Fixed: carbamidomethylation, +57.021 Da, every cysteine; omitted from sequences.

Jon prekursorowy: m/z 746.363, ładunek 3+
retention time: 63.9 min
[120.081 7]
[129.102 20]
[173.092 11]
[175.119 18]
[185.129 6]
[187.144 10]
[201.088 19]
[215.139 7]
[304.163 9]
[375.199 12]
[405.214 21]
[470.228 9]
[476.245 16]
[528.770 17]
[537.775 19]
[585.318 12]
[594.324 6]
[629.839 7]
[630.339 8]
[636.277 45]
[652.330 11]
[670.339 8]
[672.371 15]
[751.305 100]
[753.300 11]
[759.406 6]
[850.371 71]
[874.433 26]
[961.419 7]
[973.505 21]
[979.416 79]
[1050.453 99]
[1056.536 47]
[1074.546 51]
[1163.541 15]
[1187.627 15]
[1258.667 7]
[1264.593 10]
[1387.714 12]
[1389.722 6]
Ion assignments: 175.119 is y1 +R, 304.163 is y2 +E, 375.199 is y3 +A, 476.245 is y4 +T, 636.277 is y5 +C, 751.305 is y6 +D, 850.371 is y7 +V, 979.416 is y8 +E, 1050.453 is y9 +A, 1163.541 is y10 +I, 1264.593 is y11 +T, 405.214 is b3 +KEF, 672.371 is b6 +PGL, 759.406 is b7 +S, 874.433 is b8 +D, 973.505 is b9 +V, 1074.546 is b10 +T, 537.775 is b10 2+, 1187.627 is b11 +I, 594.324 is b11 2+, 1258.667 is b12 +A, 629.839 is b12 2+, 1387.714 is b13 +E, 1056.536 is b10-H2O, 528.770 is b10-H2O 2+, 585.318 is b11-H2O 2+, 173.092 is int(TA), 185.129 is int(IA), 187.144 is int(TI-CO), 201.088 is int(AE), 215.139 is int(TI), 470.228 is int(PGLSD), 120.081 is imm F, 630.339 is b12 2+ isotope
Best candidate: KEFPGLSDVTIAEVDCTAER (99%)
Calculated monoisotopic mass: 2236.0682 Da
Share of listed intensity explained: 93%
Bond coverage: 15 of 19
Source protein: Thioredoxin domain-containing protein 5 (Txndc5, Q91W90)
Observed mass: 2236.067 Da
Order not fixed by the main ion series: K1-F3, P4-L6

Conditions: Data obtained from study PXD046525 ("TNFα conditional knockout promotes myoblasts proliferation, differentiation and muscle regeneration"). The origin of the sample is Mus musculus. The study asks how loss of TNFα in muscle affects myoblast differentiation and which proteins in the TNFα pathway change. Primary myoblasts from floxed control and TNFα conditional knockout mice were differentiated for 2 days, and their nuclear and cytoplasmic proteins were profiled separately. Nuclear/cytoplasmic protein kit extraction, sonication, acetone precipitation, trypsin digestion, DTT/IAA; nanoLC (EASY-nLC 1200, 25 cm C18, 90 min gradient) on Orbitrap Exploris 480 with FAIMS (-45/-65 V), DDA top-25 HCD. Sample details: material: primary myoblasts; genotype: floxed control (Tnf flox); time: 2 days differentiation; extract: cytoplasmic protein fraction. Protease: trypsin. Instrument: Orbitrap Exploris 480; fragmentation: HCD.